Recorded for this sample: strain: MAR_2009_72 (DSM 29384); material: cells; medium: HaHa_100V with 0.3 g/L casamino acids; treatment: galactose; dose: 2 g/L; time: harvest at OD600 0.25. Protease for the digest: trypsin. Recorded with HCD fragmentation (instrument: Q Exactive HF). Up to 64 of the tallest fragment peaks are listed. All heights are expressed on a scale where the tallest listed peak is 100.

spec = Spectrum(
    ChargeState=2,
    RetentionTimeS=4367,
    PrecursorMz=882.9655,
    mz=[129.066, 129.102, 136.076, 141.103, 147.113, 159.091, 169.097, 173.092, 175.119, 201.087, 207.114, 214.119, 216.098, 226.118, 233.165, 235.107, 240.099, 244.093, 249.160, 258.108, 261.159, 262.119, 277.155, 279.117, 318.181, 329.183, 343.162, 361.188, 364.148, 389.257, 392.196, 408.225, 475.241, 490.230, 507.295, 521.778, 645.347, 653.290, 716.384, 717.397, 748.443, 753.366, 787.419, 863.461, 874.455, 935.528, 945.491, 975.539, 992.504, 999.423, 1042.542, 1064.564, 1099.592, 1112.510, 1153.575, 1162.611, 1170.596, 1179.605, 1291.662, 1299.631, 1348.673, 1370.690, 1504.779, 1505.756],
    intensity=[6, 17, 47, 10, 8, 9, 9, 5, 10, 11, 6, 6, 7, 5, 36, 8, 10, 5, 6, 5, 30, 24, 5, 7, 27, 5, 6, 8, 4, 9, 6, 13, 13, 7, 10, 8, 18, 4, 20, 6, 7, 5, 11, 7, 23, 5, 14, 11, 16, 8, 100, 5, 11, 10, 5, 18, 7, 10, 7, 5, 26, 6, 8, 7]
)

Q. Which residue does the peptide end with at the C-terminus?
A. Lysine, written K.

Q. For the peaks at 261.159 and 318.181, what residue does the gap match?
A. The difference is 57.022, which corresponds to glycine (G), residue mass 57.021.

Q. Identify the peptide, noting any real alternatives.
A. FIGVGEGIEDLQVFNK - confident

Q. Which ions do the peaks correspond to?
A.
mz,ion
233.165,a2
261.159,b2
318.181,b3
1348.673,y12
874.455,p-NH3++
1162.611,y10
129.102,y1-H2O
992.504,y8
408.225,y3
507.295,y4
1504.779,b14
361.188,int VFN
147.113,y1
1291.662,y11
863.461,y7
748.443,y6
343.162,int GVGE
214.119,int GVG
244.093,int GEG